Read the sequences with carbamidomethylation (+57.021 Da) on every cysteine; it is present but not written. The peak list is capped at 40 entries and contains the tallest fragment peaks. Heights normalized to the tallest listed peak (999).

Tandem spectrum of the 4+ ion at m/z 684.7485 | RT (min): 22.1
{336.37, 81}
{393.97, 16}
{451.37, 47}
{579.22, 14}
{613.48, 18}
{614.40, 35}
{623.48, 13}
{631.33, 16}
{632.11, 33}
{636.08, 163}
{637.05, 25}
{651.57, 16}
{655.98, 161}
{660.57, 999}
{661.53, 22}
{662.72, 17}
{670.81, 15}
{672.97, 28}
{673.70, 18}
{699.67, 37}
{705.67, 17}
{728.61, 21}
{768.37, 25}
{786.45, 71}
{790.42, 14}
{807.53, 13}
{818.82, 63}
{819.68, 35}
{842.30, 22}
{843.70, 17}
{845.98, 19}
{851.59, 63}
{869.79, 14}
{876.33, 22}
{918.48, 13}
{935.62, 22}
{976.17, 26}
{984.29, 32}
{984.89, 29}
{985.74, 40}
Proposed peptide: IADEGHPRNS(ph)NS(ph)DS(ph)DDDERPNR
Confidence: high
Modifications: phosphorylation on S10, phosphorylation on S12 and phosphorylation on S14 | Elemental formula: C96H153N36O52P3 | Calculated mass: 2734.9647 Da | Precursor mass error: +0.1 ppm | Share of listed intensity explained: 61% | Bond coverage: 5 of 21 | Observed mass: 2734.965 Da
Explained peaks:
336.37,y5++
451.37,y7++
636.08,b11++
660.57,parent-H3PO4++++
728.61,b13-H3PO4++
786.45,y6+
876.33,b8+
984.29,b17-H3PO4++

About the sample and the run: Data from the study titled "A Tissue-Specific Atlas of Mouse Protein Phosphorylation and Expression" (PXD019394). Sample species: Mus musculus. Recorded for this sample: run type: fraction series; material: testis; extract: phosphopeptides, SCX-IMAC enrichment; fraction: 12. Digestion was done with trypsin. Acquisition details: instrument LTQ Orbitrap, fragmentation CID. Fragment tolerance: 0.5 m/z.